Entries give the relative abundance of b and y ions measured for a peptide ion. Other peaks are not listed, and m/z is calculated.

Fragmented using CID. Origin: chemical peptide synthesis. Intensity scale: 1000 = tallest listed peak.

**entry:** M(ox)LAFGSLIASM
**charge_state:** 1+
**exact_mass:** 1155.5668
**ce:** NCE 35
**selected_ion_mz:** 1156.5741
MZ,Relative,ion
332.164,17,b(3)
421.212,3,y(4)
479.232,29,b(4)
534.296,18,y(5)
536.254,47,b(5)
621.328,19,y(6)
623.286,73,b(6)
678.349,69,y(7)
736.370,488,b(7)
825.417,376,y(8)
849.454,1000,b(8)
896.455,178,y(9)
920.491,814,b(9)
1007.523,628,b(10)
1009.539,6,y(10)

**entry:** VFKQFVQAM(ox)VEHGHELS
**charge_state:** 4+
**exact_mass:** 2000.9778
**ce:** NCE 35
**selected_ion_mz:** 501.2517
MZ,Relative,ion
219.134,380,y(2)
227.110,40,y(6)+++
243.121,29,y(4)++
247.144,194,b(2)
252.152,7,b(4)++
270.124,17,y(7)+++
303.147,31,y(8)+++
325.687,72,b(5)++
340.162,52,y(6)++
348.177,40,y(3)
375.221,490,b(6)++
375.239,490,b(3)
418.524,93,y(11)+++
439.250,230,b(7)++
451.547,157,y(12)+++
485.235,303,y(4)
487.583,245,b(12)+++
500.570,6,y(13)+++
503.298,3,b(4)
506.590,6,b(13)+++
527.735,41,y(9)++
542.257,69,y(5)
543.256,65,y(14)+++
548.286,45,b(9)++
552.277,100,b(14)+++
563.253,513,y(10)++
597.821,19,b(10)++
627.283,1000,y(11)++
632.986,335,b(16)+++
650.366,361,b(5)
662.342,49,b(11)++
676.817,189,y(12)++
679.316,95,y(6)
730.871,50,b(12)++
749.434,97,b(6)
750.351,96,y(13)++
759.382,47,b(13)++
808.358,14,y(7)
814.380,150,y(14)++
877.493,11,b(7)
878.428,6,y(15)++
907.427,24,y(8)
1054.462,5,y(9)
1125.499,2,y(10)
1253.558,3,y(11)

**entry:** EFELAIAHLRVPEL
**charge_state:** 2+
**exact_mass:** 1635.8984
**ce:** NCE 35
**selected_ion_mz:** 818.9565
MZ,Relative,ion
261.145,6,y(2)
277.118,33,b(2)
358.197,296,y(3)
406.161,56,b(3)
432.259,34,y(7)++
456.235,13,b(8)++
457.266,112,y(4)
467.777,18,y(8)++
519.245,27,b(4)
524.319,27,y(9)++
559.838,41,y(10)++
590.282,257,b(5)
590.827,257,b(10)++
613.367,465,y(5)
616.380,186,y(11)++
640.362,140,b(11)++
680.901,105,y(12)++
688.888,62,b(12)++
703.366,96,b(6)
726.451,418,y(6)
753.409,459,b(13)++
754.435,110,y(13)++
774.403,96,b(7)
863.510,721,y(7)
911.462,217,b(8)
934.547,1000,y(8)
1024.546,271,b(9)
1047.631,483,y(9)
1118.668,317,y(10)
1180.647,207,b(10)
1231.752,65,y(11)
1279.716,670,b(11)
1360.795,22,y(12)
1376.769,2,b(12)
1505.811,1,b(13)

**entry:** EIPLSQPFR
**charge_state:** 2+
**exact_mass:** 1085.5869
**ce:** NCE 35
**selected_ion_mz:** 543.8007
MZ,Relative,ion
175.119,24,y(1)
243.134,40,b(2)
274.153,5,y(4)++
322.187,13,y(2)
340.187,8,b(3)
374.211,3,y(6)++
419.240,178,y(3)
422.737,1000,y(7)++
453.271,14,b(4)
479.279,20,y(8)++
547.299,3,y(4)
634.331,46,y(5)
668.361,17,b(6)
747.415,10,y(6)
765.414,2,b(7)
844.468,159,y(7)
912.483,7,b(8)
957.552,10,y(8)

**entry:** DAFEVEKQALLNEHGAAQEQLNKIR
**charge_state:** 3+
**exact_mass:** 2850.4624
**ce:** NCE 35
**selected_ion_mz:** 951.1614
MZ,Relative,ion
288.203,22,y(2)
322.216,4,y(5)++
334.140,50,b(3)
386.245,10,y(6)++
410.198,6,b(7)++
416.298,45,y(3)
450.767,10,y(7)++
463.182,147,b(4)
474.227,12,b(8)++
509.746,9,b(9)++
530.341,76,y(4)
550.315,24,y(9)++
562.251,89,b(5)
566.288,10,b(10)++
614.344,172,y(11)++
643.425,86,y(5)
679.851,3,b(12)++
682.873,478,y(12)++
691.293,99,b(6)
744.372,46,b(13)++
747.395,86,y(13)++
771.484,253,y(6)
804.416,332,y(14)++
812.902,128,b(14)++
819.388,46,b(7)
841.413,132,b(15)++
860.958,419,y(15)++
900.526,204,y(7)
917.500,430,y(16)++
953.019,36,y(17)++
976.479,60,b(18)++
1017.048,569,y(18)++
1018.484,279,b(9)
1028.585,247,y(8)
1041.000,96,b(19)++
1081.095,833,y(19)++
1099.622,338,y(9)
1105.030,37,b(20)++
1131.568,91,b(10)
1145.617,1000,y(20)++
1161.572,32,b(21)++
1170.659,195,y(10)
1195.151,609,y(21)++
1218.593,52,b(22)++
1227.680,630,y(11)
1244.652,101,b(11)
1259.672,256,y(22)++
1282.641,77,b(23)++
1333.206,41,y(23)++
1339.183,104,b(24)++
1358.695,30,b(12)
1364.739,121,y(12)
1368.725,4,y(24)++
1487.738,78,b(13)
1493.782,26,y(13)
1607.825,52,y(14)
1624.797,37,b(14)
1681.818,5,b(15)
1720.909,16,y(15)
1752.855,6,b(16)
1823.892,6,b(17)
1833.993,5,y(16)
1905.030,3,y(17)
1951.951,1,b(18)

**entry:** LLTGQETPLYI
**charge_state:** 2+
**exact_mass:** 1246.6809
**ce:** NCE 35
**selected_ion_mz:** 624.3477
MZ,Relative,ion
227.175,50,b(2)
295.165,390,y(2)
328.223,4,b(3)
385.245,10,b(4)
408.249,10,y(3)
505.302,722,y(4)
513.303,50,b(5)
606.350,1000,y(5)
642.346,90,b(6)
735.392,48,y(6)
743.393,493,b(7)
840.446,27,b(8)
863.451,17,y(7)
920.472,10,y(8)
953.530,552,b(9)
1021.520,222,y(9)
1116.594,324,b(10)
1134.604,7,y(10)

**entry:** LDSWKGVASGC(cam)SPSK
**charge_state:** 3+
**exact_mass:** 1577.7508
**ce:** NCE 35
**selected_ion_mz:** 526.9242
MZ,Relative,ion
166.102,1,y(3)++
229.118,117,b(2)
234.145,5,y(2)
289.634,10,y(5)++
316.150,12,b(3)
318.145,16,y(6)++
331.198,13,y(3)
344.177,2,b(6)++
361.661,140,y(7)++
393.711,24,b(7)++
397.179,122,y(8)++
418.230,33,y(4)
429.229,41,b(8)++
446.713,1,y(9)++
472.745,35,b(9)++
475.224,8,y(10)++
501.256,25,b(10)++
502.230,11,b(4)
539.271,22,y(11)++
578.260,49,y(5)
581.271,10,b(11)++
624.788,5,b(12)++
630.325,12,b(5)
632.311,76,y(12)++
635.282,144,y(6)
673.314,8,b(13)++
675.827,1000,y(13)++
687.346,6,b(6)
716.830,13,b(14)++
722.314,169,y(7)
733.341,149,y(14)++
786.414,68,b(7)
793.351,59,y(8)
857.452,60,b(8)
892.419,1,y(9)
944.484,7,b(9)
949.441,6,y(10)
1001.505,3,b(10)
1077.536,1,y(11)
1248.568,1,b(12)

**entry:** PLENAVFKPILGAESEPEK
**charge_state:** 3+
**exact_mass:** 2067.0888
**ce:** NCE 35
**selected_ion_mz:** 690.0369
MZ,Relative,ion
211.144,100,b(2)
251.629,2,y(4)++
276.155,92,y(2)
295.145,3,y(5)++
340.187,181,b(3)
359.666,7,y(6)++
373.208,224,y(3)
395.185,13,y(7)++
423.696,11,y(8)++
450.253,10,b(8)++
454.230,81,b(4)
480.238,97,y(9)++
498.779,46,b(9)++
502.251,55,y(4)
525.267,266,b(5)
536.780,7,y(10)++
555.321,41,b(10)++
585.306,573,y(11)++
589.283,239,y(5)
611.863,52,b(11)++
624.335,304,b(6)
640.374,67,b(12)++
649.354,134,y(12)++
675.893,50,b(13)++
718.325,209,y(6)
722.888,310,y(13)++
740.414,76,b(14)++
771.404,236,b(7)
772.422,617,y(14)++
783.930,71,b(15)++
789.362,207,y(7)
807.940,279,y(15)++
846.384,1000,y(8)
848.451,154,b(16)++
864.962,608,y(16)++
896.978,14,b(17)++
899.499,192,b(8)
959.468,464,y(9)
961.499,71,b(18)++
996.551,5,b(9)
1072.552,68,y(10)
1109.635,68,b(10)
1169.605,514,y(11)
1222.719,31,b(11)
1279.741,7,b(12)
1297.700,20,y(12)
1350.778,3,b(13)
1444.768,19,y(13)
1479.821,2,b(14)
1543.837,2,y(14)
1566.853,1,b(15)

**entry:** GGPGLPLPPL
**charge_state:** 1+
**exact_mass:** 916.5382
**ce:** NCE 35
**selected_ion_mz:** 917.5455
MZ,Relative,ion
269.124,4,b(4)
326.207,574,y(3)
382.208,68,b(5)
439.292,3,y(4)
479.261,86,b(6)
536.344,428,y(5)
592.345,1000,b(7)
649.428,20,y(6)
689.398,95,b(8)
706.450,7,y(7)
786.451,19,b(9)
803.503,290,y(8)
860.524,4,y(9)

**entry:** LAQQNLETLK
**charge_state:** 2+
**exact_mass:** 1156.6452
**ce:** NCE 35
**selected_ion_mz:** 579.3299
MZ,Relative,ion
185.128,57,b(2)
260.197,124,y(2)
302.189,4,y(5)++
313.187,93,b(3)
359.211,4,y(6)++
361.245,403,y(3)
423.240,17,y(7)++
441.246,86,b(4)
487.269,1000,y(8)++
490.287,445,y(4)
522.788,309,y(9)++
555.289,89,b(5)
603.371,186,y(5)
668.373,94,b(6)
717.414,391,y(6)
797.415,148,b(7)
845.473,507,y(7)
898.463,86,b(8)
973.531,218,y(8)
1011.547,107,b(9)
1044.568,59,y(9)

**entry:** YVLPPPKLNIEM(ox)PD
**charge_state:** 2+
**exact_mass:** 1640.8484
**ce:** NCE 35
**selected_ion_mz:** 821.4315
MZ,Relative,ion
231.098,11,y(2)
263.139,18,b(2)
376.223,27,b(3)
378.133,15,y(3)
398.242,1,b(7)++
473.276,7,b(4)
488.244,2,y(8)++
507.176,6,y(4)
511.805,2,b(9)++
536.771,4,y(9)++
568.347,1,b(10)++
570.329,4,b(5)
585.297,15,y(10)++
620.260,6,y(5)
632.869,6,b(11)++
633.824,1000,y(11)++
667.381,4,b(6)
690.366,222,y(12)++
706.386,93,b(12)++
734.303,8,y(6)
754.913,10,b(13)++
795.476,8,b(7)
847.387,4,y(7)
908.560,5,b(8)
975.482,2,y(8)
1022.603,4,b(9)
1072.534,4,y(9)
1135.687,11,b(10)
1169.587,21,y(10)
1264.730,22,b(11)
1266.640,123,y(11)
1379.724,4,y(12)
1411.765,118,b(12)